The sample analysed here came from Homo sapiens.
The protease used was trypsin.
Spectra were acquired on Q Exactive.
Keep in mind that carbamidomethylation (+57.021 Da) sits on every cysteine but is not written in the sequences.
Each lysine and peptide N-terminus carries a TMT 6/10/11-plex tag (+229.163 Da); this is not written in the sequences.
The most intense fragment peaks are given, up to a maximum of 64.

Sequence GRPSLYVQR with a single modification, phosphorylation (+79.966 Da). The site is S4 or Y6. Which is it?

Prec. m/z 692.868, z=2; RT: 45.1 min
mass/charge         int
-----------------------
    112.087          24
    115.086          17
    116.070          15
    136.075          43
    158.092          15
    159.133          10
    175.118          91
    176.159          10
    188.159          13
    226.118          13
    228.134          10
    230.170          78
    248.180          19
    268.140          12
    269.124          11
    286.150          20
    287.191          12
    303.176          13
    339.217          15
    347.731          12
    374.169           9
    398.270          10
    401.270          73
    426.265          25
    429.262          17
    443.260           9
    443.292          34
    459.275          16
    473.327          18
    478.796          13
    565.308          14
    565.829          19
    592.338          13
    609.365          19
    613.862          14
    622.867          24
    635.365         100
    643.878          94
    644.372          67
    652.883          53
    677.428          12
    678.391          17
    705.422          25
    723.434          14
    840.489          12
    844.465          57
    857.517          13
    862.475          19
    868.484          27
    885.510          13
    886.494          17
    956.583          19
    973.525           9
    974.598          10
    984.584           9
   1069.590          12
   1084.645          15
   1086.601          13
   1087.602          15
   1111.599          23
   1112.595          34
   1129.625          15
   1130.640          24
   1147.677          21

The ions y4 at 565.308 and y5 at 678.391 fit S4 and not Y6. Position of the modification: S4. Written out: GRPS[Phospho]LYVQR.

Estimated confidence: 0.99
Assigned peaks:
112.087 immonium R-NH3
136.075 immonium Y
158.092 y1-NH3
175.118 y1
230.170 whole tag
286.150 y2-NH3
287.191 b1
303.176 y2
426.265 b2-NH3
443.260 b6-H3PO4^2
443.292 b2
565.308 y4
609.365 b4-H3PO4
643.878 precursor-H3PO4^2
678.391 y5
844.465 y7-H3PO4
885.510 b6-H3PO4
984.584 b7-H3PO4